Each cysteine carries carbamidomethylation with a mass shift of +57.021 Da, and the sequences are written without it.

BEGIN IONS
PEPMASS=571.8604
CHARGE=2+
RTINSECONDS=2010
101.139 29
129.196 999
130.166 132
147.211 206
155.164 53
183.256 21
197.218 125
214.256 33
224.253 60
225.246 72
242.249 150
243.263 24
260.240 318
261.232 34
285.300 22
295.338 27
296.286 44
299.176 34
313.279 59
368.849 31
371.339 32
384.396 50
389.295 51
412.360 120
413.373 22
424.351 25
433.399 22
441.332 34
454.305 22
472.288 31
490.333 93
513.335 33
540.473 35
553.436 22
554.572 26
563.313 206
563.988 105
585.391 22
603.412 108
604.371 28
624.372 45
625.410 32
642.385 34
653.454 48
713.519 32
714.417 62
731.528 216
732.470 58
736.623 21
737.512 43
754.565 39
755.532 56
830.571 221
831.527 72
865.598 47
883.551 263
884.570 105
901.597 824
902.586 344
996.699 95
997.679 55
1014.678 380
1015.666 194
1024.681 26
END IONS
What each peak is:
y(6)-NH3 714.417
Interpretation: KLAVQLTELK
Probability: 0.60
Other contenders: none

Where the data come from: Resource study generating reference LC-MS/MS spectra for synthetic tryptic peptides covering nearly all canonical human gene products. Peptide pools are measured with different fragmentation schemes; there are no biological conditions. Recorded for this sample: run type: standard. How were the ions fragmented? By HCD. Material: synthetic peptides.